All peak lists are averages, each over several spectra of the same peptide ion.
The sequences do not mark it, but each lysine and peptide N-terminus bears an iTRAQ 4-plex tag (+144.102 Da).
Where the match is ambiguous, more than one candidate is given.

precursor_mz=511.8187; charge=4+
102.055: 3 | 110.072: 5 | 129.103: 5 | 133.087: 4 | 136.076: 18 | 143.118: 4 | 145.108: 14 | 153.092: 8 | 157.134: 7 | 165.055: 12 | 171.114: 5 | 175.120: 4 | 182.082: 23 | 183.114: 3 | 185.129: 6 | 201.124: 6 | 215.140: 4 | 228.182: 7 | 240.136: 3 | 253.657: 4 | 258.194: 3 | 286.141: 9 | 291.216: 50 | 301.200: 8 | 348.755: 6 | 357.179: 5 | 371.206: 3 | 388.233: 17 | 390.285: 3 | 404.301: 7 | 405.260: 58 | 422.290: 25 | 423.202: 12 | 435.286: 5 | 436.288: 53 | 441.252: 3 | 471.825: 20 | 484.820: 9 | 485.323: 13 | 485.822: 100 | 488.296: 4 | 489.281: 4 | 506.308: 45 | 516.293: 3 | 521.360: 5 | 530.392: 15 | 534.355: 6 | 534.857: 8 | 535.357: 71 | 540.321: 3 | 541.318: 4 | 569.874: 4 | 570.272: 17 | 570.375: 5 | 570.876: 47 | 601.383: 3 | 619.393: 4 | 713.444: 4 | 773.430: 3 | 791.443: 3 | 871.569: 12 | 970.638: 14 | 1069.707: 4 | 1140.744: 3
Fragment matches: [(291.22, "y1 +K"), (405.26, "y2 +N"), (506.31, "y3 +T"), (253.66, "y3²⁺"), (619.39, "y4 +L"), (791.44, "y6 +GD"), (258.19, "b1 +L"), (530.39, "b2 +K"), (871.57, "b5 +PPF"), (436.29, "b5²⁺"), (970.64, "b6 +V"), (485.82, "b6²⁺"), (1069.71, "b7 +V"), (535.36, "b7²⁺"), (1140.74, "b8 +A"), (570.88, "b8²⁺"), (713.44, "b11²⁺ +LGD"), (388.23, "y2-NH3"), (488.30, "y3-H2O"), (489.28, "y3-NH3"), (601.38, "y4-H2O"), (773.43, "y6-H2O"), (143.12, "internal VA-CO"), (157.13, "internal AL-CO"), (171.11, "internal VA"), (185.13, "internal AL"), (215.14, "internal LT"), (286.14, "internal LGD"), (357.18, "internal ALGD"), (441.25, "internal PPFV"), (540.32, "internal PPFVV"), (145.11, "tag ion")]
Top hit: LKPPFVVALGDLTNK
Match confidence: very high
PTMs: only the fixed ones
Backbone bonds with an ion: 11 of 14

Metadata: Sample organism: Plasmodium falciparum. Ion dissociation was performed by HCD.